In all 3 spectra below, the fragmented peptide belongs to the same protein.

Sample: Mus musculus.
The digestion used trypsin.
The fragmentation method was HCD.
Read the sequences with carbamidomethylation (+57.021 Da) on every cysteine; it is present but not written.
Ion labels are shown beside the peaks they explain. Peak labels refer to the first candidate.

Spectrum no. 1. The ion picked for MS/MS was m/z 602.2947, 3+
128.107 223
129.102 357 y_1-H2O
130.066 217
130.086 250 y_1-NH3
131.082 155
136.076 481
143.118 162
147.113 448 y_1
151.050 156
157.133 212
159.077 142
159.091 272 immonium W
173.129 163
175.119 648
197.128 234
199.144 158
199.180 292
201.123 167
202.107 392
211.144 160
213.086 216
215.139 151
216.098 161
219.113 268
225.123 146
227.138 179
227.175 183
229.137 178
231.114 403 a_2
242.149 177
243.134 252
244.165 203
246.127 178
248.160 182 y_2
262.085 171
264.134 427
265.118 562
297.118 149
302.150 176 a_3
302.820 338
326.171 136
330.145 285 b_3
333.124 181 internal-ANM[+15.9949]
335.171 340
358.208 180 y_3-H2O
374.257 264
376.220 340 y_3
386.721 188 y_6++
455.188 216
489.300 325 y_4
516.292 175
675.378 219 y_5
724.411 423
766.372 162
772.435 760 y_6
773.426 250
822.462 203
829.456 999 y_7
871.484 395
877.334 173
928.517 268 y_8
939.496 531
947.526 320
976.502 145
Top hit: [-17.0265]-QFASQANM[+15.9949]VGPWIQTK (confidence 99%)

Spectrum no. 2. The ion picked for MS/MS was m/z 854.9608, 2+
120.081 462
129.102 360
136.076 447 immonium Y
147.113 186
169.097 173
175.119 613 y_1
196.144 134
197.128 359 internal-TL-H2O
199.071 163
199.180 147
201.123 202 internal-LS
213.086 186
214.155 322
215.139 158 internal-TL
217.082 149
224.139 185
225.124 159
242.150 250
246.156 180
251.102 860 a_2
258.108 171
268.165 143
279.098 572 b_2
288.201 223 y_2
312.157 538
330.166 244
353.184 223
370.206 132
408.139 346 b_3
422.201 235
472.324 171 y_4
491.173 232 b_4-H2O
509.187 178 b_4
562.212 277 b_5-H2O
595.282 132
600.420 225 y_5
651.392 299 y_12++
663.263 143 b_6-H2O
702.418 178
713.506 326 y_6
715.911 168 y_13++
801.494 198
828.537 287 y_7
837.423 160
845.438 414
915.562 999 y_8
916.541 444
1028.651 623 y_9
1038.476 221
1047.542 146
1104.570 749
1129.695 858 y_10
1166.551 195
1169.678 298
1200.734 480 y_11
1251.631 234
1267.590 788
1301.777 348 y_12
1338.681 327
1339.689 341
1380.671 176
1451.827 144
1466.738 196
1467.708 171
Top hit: DYETATLSDIKALIR (confidence 99%)

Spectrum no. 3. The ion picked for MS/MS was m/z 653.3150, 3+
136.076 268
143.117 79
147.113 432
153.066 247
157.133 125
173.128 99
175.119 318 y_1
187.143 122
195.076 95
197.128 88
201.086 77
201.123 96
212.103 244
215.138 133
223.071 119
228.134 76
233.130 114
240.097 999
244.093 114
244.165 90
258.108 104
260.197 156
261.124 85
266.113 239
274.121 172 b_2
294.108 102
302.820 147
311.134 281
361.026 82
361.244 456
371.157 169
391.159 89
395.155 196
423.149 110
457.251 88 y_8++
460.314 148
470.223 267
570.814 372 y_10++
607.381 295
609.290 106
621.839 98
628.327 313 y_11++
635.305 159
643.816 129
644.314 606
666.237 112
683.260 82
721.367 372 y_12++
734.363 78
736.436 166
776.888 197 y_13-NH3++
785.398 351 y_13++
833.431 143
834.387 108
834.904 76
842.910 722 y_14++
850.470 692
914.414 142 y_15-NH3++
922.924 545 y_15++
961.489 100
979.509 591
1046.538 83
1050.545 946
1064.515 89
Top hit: ICDQWDNLGSLTHSRR (confidence 99%)

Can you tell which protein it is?
Alpha-actinin-4 (Actn4, P57780).

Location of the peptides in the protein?
DYETATLSDIKALIR (441-455), ICDQWDNLGSLTHSRR (499-514), QFASQANMVGPWIQTK (654-669).

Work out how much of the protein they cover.
5% (47 of 912 residues).